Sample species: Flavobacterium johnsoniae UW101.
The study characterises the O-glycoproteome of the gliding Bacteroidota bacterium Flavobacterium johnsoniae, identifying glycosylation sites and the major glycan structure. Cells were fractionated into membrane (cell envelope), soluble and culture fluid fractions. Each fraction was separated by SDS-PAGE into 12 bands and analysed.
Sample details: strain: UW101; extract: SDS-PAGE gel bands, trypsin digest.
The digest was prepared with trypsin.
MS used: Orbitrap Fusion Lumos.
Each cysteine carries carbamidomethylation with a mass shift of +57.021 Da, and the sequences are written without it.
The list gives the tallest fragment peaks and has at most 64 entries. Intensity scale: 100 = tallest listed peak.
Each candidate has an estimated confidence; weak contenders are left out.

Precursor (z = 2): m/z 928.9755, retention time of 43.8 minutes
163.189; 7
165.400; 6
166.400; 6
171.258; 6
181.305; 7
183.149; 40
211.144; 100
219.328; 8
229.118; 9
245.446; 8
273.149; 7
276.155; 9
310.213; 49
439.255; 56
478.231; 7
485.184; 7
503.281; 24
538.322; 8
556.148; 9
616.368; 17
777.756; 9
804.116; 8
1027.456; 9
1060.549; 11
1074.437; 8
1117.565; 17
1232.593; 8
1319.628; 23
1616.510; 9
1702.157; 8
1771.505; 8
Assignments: y2 +EK = 276.155; y4 +NL = 503.281; y5 +L = 616.368; y9 = 1060.549; y10 +G = 1117.565; y11 +D = 1232.593; y12 +S = 1319.628; b2 +[Delta:H(2)C(2)]-IA = 211.144; b3 +V = 310.213; b4 +E = 439.255; b5 +V = 538.322; a2 = 183.149; internal-VE = 229.118
Candidates:
- [Delta:H(2)C(2)]-IAVEVSDGNGCILNLEK: 90%
PTMs: an acetaldehyde adduct on the N-terminus; Error: +0.8 ppm; Explained intensity: 73%; Taxon: Flavobacterium johnsoniae; Observed mass: 1855.936 Da; Residues the ladder does not order: I1-A2, N9-I12, N14-L15, E16-K17